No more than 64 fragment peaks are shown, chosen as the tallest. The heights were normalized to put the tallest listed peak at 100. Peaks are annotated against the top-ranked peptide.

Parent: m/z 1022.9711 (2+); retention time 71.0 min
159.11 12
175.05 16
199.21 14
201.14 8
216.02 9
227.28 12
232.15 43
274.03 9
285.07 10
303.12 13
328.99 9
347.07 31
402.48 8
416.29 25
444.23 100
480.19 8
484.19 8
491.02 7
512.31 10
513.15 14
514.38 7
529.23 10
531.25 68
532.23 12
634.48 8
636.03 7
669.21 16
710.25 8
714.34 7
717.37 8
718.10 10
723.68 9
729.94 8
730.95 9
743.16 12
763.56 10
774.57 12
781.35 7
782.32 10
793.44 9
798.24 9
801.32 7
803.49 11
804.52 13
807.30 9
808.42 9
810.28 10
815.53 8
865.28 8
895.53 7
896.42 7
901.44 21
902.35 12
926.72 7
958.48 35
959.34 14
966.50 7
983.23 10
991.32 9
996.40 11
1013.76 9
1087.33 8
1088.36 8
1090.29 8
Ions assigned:
175.05  y1 +R
232.15  y2 +G
347.07  y3 +N[Deamidated]
444.23  y4 +P
531.25  y5 +S
717.37  y6 +W
804.52  y7 +S
901.44  y8 +P
966.50  y17^2+
227.28  b2 +LL
529.23  b5 +TNS
512.31  b5-17
199.21  a2
815.53  a7
958.48  y9 or b8
159.11  immonium W
532.23  y5 isotope
902.35  y8 isotope
Putative peptide: LLTNSWQDEGPSWSPN[Deamidated]GR [99%]
Modified residues: deamidation on N16 | Chemical formula: C89H129N25O31 | Precursor error: -0.5 ppm | Bonds covered: 11 of 17 | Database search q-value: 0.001 | Measured neutral mass: 2043.928 Da | Order not fixed by the main ion series: T3-S5, W6-G10

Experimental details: Species in the dataset: Rhizobium sp. Leaf68 and Sphingomonas sp. Leaf257. Digest: trypsin. Peptides were fragmented with HCD and the spectra were recorded on Orbitrap Fusion. Fragment tolerance: 0.5 m/z.